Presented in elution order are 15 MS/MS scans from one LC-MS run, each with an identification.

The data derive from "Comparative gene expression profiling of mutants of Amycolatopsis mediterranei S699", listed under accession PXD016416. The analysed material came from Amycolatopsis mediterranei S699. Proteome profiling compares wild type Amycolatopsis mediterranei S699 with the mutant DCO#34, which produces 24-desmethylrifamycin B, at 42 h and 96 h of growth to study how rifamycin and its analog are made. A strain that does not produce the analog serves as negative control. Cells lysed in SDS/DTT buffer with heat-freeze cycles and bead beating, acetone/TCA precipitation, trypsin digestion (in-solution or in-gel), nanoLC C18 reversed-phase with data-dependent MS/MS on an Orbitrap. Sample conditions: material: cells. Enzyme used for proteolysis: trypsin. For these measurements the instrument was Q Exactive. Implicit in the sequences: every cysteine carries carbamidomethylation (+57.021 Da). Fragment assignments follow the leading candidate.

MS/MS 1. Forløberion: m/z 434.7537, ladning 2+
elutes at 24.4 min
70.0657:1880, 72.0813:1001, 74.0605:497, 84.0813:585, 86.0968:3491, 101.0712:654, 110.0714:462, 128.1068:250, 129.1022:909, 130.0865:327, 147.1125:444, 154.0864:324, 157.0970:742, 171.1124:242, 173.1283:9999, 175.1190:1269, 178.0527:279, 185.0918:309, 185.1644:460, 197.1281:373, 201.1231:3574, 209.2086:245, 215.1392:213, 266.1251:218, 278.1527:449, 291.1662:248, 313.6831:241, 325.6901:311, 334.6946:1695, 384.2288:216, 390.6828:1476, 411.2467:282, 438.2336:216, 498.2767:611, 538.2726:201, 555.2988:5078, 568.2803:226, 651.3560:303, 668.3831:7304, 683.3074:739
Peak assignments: 173.1283 [a_2], 668.3831 [y_6], 555.2988 [y_5], 201.1231 [b_2], 86.0968 [Imm-L/I], 334.6946 [y_6(2+)], 175.1190 [y_1], 72.0813 [Imm-V], 498.2767 [y_4], 74.0605 [a_1], 110.0714 [Imm-H], 278.1527 [y_5(2+)], 325.6901 [y_6-H2O(2+)], 651.3560 [y_6-NH3], 411.2467 [y_3], 171.1124 [internal IG], 384.2288 [y_7(2+)], 538.2726 [y_5-NH3]
Top hit: TVIGSHVR (99%)

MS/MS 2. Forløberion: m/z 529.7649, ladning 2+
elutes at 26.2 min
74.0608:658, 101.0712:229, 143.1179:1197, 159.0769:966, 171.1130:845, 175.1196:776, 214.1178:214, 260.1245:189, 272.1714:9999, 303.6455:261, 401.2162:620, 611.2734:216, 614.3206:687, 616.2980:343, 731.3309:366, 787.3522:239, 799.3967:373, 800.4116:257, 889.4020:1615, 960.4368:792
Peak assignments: 272.1714 [y_2], 159.0769 [b_2], 175.1196 [y_1], 614.3206 [y_5], 74.0608 [a_1], 799.3967 [y_7], 787.3522 [b_8], 101.0712 [Imm-Q], 260.1245 [b_3]
Top hit: TGTGQQVDPR (99%)

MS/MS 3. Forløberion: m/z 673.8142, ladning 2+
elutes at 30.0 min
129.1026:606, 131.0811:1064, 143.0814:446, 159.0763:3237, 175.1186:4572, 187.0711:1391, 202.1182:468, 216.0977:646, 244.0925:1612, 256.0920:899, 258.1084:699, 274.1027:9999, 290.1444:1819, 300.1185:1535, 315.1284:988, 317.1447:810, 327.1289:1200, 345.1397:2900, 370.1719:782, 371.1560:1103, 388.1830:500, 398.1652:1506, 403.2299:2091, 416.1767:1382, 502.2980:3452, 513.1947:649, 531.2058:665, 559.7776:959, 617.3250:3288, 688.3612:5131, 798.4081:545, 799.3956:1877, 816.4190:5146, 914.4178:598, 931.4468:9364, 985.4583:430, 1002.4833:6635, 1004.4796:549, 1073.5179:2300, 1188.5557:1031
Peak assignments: 274.1027 [b_3], 931.4468 [y_8], 1002.4833 [y_9], 816.4190 [y_7], 688.3612 [y_6], 175.1186 [y_1], 502.2980 [y_4], 617.3250 [y_5], 159.0763 [b_2], 345.1397 [b_4], 1073.5179 [y_10], 403.2299 [y_3], 799.3956 [y_7-NH3], 290.1444 [y_2], 244.0925 [internal DQ], 398.1652 [b_5-H2O], 187.0711 [internal DA], 416.1767 [b_5], 327.1289 [b_4-H2O], 131.0811 [a_2], 1188.5557 [y_11], 315.1284 [internal ADQ], 256.0920 [b_3-H2O], 317.1447 [a_4], 258.1084 [internal DAA], 531.2058 [b_6], 513.1947 [b_6-H2O], 216.0977 [internal DQ-CO], 914.4178 [y_8-NH3], 798.4081 [y_7-H2O], 388.1830 [a_5], 143.0814 [internal AA], 985.4583 [y_9-NH3]
Top hit: TGDAADQADVIDR (99%)

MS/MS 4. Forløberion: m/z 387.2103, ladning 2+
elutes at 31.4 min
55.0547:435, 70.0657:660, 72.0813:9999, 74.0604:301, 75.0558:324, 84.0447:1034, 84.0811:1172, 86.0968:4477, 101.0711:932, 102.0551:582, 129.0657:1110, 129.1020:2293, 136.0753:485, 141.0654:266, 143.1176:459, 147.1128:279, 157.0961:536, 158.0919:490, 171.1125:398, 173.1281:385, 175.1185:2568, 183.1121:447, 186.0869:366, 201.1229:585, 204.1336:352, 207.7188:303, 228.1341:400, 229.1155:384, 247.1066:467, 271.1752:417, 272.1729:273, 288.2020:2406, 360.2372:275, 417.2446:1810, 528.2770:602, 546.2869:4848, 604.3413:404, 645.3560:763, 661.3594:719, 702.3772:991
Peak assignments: 72.0813 [Imm-V], 546.2869 [y_4], 86.0968 [Imm-L/I], 175.1185 [y_1], 288.2020 [y_2], 129.1020 [internal GV-CO], 417.2446 [y_3], 129.0657 [b_2], 84.0447 [Imm-E-H2O], 702.3772 [y_6], 101.0711 [a_2], 645.3560 [y_5], 528.2770 [y_4-H2O], 102.0551 [Imm-E], 157.0961 [internal GV], 158.0919 [y_1-NH3], 271.1752 [y_2-NH3], 228.1341 [b_3]
Top hit: AGVEEIR (99%)

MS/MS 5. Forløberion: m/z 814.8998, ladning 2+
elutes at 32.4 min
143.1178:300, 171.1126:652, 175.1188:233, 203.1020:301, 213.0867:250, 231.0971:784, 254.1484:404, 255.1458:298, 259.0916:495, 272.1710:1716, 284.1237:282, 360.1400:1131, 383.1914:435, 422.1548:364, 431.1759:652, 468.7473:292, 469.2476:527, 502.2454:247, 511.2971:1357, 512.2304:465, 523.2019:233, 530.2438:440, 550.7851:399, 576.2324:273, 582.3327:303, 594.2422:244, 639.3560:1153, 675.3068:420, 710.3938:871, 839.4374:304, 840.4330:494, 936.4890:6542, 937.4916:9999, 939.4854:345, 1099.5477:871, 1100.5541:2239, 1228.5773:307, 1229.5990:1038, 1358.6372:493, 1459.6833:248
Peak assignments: 936.4890 [y_10], 272.1710 [y_2], 511.2971 [y_5], 639.3560 [y_7], 360.1400 [internal TEE], 710.3938 [y_8], 1099.5477 [y_11], 231.0971 [internal TE], 171.1126 [b_2], 431.1759 [internal ATEE], 259.0916 [internal EE], 512.2304 [b_5-H2O], 530.2438 [b_5], 383.1914 [b_4-H2O], 254.1484 [b_3-H2O], 422.1548 [internal EEY], 839.4374 [y_9], 582.3327 [y_6], 203.1020 [internal TE-CO], 143.1178 [a_2], 255.1458 [y_2-NH3], 468.7473 [y_10(2+)], 213.0867 [internal TE-H2O], 175.1188 [y_1], 523.2019 [internal TEEY]
Top hit: VATEEYPEAGAPAAPR (99%)

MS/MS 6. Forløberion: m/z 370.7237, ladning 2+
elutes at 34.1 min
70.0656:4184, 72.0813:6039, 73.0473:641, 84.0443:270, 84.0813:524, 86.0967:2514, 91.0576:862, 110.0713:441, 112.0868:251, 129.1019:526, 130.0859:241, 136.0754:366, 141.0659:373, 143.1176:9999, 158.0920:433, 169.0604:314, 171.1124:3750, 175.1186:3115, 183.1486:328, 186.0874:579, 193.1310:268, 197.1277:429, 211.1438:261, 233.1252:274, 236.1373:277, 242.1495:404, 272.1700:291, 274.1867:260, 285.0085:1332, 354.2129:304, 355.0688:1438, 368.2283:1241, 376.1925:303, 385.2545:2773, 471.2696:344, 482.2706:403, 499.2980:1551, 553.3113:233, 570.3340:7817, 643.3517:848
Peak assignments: 143.1176 [a_2], 570.3340 [y_5], 72.0813 [Imm-V], 70.0656 [Imm-P], 171.1124 [b_2], 175.1186 [y_1], 385.2545 [y_3], 86.0967 [Imm-L/I], 499.2980 [y_4], 368.2283 [y_3-NH3], 186.0874 [internal AN], 158.0920 [y_1-NH3], 242.1495 [b_3], 482.2706 [y_4-NH3], 183.1486 [internal PL-CO], 211.1438 [internal PL], 112.0868 [Imm-R-NH3], 553.3113 [y_5-NH3]
Top hit: AVANPLR (95%)

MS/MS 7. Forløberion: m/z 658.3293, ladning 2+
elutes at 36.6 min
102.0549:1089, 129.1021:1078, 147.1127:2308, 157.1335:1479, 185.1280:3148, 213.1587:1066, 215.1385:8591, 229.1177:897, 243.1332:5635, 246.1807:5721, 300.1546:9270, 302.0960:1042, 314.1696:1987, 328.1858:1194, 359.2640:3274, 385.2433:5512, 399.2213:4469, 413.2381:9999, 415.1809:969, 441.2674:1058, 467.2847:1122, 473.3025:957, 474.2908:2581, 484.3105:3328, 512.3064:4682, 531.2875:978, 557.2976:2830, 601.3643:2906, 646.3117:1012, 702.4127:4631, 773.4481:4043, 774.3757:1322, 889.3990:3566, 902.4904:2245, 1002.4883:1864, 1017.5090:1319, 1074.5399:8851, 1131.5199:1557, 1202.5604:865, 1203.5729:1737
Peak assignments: 889.3990 [y_7], 185.1280 [b_2], 314.1696 [b_3], 1002.4883 [y_8], 1131.5199 [y_9], 157.1335 [a_2], 774.3757 [y_6], 102.0549 [Imm-E], 646.3117 [y_5], 531.2875 [y_4], 1202.5604 [y_10]
Top hit: IAEIDQDVQER (90%)
Probable co-eluting peptide: LEGDEATGANIVK, 2+, precursor 658.84. Ions: 147.1127 [y_1], 243.1332 [b_2], 246.1807 [y_2], 300.1546 [b_3], 359.2640 [y_3], 415.1809 [b_4], 601.3643 [y_6], 702.4127 [y_7], 773.4481 [y_8], 902.4904 [y_9], 1074.5399 [y_11]

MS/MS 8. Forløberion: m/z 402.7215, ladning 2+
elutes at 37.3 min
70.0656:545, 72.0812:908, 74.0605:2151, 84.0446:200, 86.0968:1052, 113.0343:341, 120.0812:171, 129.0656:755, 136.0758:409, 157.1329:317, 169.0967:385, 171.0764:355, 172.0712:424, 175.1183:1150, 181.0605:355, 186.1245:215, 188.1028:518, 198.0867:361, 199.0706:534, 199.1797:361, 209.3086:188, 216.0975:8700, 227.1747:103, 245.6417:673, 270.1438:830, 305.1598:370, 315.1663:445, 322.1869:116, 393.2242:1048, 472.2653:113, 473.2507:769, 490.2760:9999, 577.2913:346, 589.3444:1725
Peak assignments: 490.2760 [y_4], 216.0975 [b_2], 74.0605 [a_1], 589.3444 [y_5], 175.1183 [y_1], 393.2242 [y_3], 72.0812 [Imm-V], 473.2507 [y_4-NH3], 245.6417 [y_4(2+)], 70.0656 [Imm-P], 199.0706 [b_2-NH3], 188.1028 [a_2], 315.1663 [b_3], 169.0967 [internal PA], 305.1598 [y_2-NH3], 198.0867 [b_2-H2O], 120.0812 [Imm-F], 322.1869 [y_2], 472.2653 [y_4-H2O]
Top hit: TNVPAFR (99%)

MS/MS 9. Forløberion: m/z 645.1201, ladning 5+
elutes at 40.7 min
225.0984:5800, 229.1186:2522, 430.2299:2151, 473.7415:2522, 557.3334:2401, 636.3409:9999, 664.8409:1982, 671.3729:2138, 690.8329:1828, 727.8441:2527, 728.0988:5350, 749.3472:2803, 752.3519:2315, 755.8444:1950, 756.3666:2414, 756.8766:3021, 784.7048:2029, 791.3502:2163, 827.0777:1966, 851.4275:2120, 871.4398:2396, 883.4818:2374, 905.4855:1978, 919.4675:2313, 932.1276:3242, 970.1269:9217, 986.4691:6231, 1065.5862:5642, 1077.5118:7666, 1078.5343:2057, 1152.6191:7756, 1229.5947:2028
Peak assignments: 970.1269 [y_26(3+)], 986.4691 [y_9], 557.3334 [y_5], 871.4398 [y_8], 671.3729 [y_6], 1229.5947 [y_11], 664.8409 [y_12(2+)], 827.0777 [y_22(3+)]
Top hit: VTLDENADFRQPGHEALVDKDAENPLEAK (90%)

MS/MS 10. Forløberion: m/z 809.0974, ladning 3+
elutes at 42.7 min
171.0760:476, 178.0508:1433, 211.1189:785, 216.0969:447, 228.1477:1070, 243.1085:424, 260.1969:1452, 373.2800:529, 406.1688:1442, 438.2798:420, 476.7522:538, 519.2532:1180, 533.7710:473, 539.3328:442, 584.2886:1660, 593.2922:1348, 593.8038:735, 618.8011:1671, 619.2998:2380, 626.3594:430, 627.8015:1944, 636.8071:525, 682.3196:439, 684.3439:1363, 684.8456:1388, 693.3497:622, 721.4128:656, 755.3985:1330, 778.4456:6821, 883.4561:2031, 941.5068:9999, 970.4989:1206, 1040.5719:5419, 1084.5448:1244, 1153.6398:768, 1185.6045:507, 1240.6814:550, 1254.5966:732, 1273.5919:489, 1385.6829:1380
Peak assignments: 941.5068 [y_8], 778.4456 [y_7], 1040.5719 [y_9], 883.4561 [b_8], 627.8015 [b_12-H2O(2+)], 584.2886 [b_11-H2O(2+)], 260.1969 [y_2], 406.1688 [internal YGGQ], 684.8456 [b_13-NH3(2+)], 1385.6829 [b_13], 684.3439 [b_13-H2O(2+)], 593.2922 [b_11(2+)], 755.3985 [b_7], 1084.5448 [b_10], 970.4989 [b_9], 228.1477 [b_2], 211.1189 [b_2-NH3], 1153.6398 [y_10], 1254.5966 [b_12-H2O], 721.4128 [y_6], 693.3497 [b_13(2+)], 1240.6814 [y_11], 476.7522 [b_9-H2O(2+)], 373.2800 [y_3], 636.8071 [b_12(2+)], 1185.6045 [b_11], 533.7710 [b_10-H2O(2+)], 216.0969 [internal QS], 539.3328 [b_5], 626.3594 [b_6], 243.1085 [internal GGQ], 438.2798 [b_4]
Top hit: ARPITSEQSNTSLVYGGQYILK (99%)

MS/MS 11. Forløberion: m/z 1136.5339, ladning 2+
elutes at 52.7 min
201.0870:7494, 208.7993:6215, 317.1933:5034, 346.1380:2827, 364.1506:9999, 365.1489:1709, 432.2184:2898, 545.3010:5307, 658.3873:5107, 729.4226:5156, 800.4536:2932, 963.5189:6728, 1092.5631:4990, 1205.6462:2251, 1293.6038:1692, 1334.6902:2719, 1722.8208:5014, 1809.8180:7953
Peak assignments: 364.1506 [b_3], 1809.8180 [y_17], 201.0870 [b_2], 963.5189 [y_9], 545.3010 [y_5], 729.4226 [y_7], 658.3873 [y_6], 317.1933 [y_3], 1722.8208 [y_16], 1092.5631 [y_10], 800.4536 [y_8], 432.2184 [y_4], 346.1380 [b_3-H2O], 1334.6902 [y_12], 1205.6462 [y_11]
Top hit: EAYVSGSDEELEYAALLDAAR (99%)

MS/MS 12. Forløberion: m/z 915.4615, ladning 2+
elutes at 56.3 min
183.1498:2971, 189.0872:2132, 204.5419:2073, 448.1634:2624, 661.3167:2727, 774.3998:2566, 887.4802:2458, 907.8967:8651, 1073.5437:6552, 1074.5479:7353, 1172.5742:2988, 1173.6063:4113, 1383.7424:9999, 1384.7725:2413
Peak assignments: 1074.5479 [y_11 isotope], 1073.5437 [y_11], 661.3167 [y_7], 448.1634 [b_5], 774.3998 [y_8], 887.4802 [y_9], 189.0872 [b_2]
Top hit: TSGDSPIVDALIDAAEAGK (90%)

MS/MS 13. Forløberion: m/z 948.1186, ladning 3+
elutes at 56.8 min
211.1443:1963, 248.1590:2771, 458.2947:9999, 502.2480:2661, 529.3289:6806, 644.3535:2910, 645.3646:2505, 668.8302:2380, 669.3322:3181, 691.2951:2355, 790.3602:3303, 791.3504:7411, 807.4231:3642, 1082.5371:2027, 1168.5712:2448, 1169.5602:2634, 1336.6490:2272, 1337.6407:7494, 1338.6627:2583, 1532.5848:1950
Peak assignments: 458.2947 [y_4], 529.3289 [y_5], 807.4231 [y_7], 790.3602 [b_7], 644.3535 [y_6], 248.1590 [y_2], 691.2951 [b_6], 211.1443 [internal PI]
Top hit: YSDDPIVSSDIVTDPASCIYDAPLTK (90%)

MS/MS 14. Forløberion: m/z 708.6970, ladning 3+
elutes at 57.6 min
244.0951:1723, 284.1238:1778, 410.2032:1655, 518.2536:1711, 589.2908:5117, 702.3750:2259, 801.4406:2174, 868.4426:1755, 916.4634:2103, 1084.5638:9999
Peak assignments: 1084.5638 [y_10], 589.2908 [y_5], 702.3750 [y_6], 801.4406 [y_7], 916.4634 [y_8], 284.1238 [internal PAD], 244.0951 [b_2], 518.2536 [y_4], 410.2032 [b_4-H2O]
Top hit: ENLAAADLELPADVLADLDR (90%)

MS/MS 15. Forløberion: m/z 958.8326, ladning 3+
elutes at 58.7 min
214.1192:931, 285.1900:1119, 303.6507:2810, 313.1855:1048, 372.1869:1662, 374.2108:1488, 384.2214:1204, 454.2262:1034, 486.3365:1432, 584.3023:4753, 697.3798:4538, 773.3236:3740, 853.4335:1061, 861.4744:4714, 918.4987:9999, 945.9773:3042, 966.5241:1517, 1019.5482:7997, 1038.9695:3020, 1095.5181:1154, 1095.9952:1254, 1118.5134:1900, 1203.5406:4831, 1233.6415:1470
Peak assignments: 918.4987 [y_8], 1019.5482 [y_9], 584.3023 [b_7], 861.4744 [y_7], 697.3798 [b_8], 945.9773 [y_18(2+)], 966.5241 [b_11-H2O], 1233.6415 [y_11], 486.3365 [y_4], 384.2214 [b_5], 285.1900 [a_4], 853.4335 [b_10-H2O], 313.1855 [b_4], 214.1192 [b_3]
Top hit: AAAVAAEISSIPGVTSSEDVTGPYDVIVR (90%)